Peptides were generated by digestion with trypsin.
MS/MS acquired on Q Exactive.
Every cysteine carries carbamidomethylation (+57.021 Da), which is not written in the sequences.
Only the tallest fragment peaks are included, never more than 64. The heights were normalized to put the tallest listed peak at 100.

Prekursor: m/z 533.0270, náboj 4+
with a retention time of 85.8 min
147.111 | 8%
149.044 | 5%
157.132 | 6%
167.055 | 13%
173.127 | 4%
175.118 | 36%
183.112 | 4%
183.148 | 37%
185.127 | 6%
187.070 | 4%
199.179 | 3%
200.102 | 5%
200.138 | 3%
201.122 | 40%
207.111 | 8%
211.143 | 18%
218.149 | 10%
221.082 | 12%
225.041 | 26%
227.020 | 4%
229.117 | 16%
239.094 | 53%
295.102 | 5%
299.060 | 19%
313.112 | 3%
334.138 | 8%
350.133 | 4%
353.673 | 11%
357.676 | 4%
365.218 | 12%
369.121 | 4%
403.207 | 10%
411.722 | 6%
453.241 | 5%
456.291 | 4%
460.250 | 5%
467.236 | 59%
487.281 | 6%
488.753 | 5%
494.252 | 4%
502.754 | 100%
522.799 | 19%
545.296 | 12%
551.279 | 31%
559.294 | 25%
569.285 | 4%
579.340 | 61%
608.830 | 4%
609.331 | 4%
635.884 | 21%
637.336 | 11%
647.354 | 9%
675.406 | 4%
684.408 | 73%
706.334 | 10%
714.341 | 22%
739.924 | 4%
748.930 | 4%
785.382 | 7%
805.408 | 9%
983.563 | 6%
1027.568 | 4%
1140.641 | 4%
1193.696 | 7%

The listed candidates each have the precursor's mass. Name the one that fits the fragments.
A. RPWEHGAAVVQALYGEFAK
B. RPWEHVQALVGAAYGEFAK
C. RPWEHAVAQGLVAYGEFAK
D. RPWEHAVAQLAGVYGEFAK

Answer: B

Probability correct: 99%
Explained peaks: y_1 at 147.111, y_2 at 218.149, y_3 at 365.218, y_3^2+ at 183.112, y_4 at 494.252, y_5 at 551.279, y_6 at 714.341, y_6^2+ at 357.676, y_7 at 785.382, b_4 at 569.285, b_5 at 706.334, b_5^2+ at 353.673, b_6 at 805.408, b_6^2+ at 403.207, b_7^2+ at 467.236, b_8^2+ at 502.754, b_9^2+ at 559.294, b_10^2+ at 608.830, b_11^2+ at 637.336, y_2-H2O at 200.138, y_2-NH3 at 201.122, int AL-CO at 157.132, int AL at 185.127, int GE at 187.070, int QA at 200.102, int GEF at 334.138, int YGE at 350.133, b_10^2+ iso1 at 609.331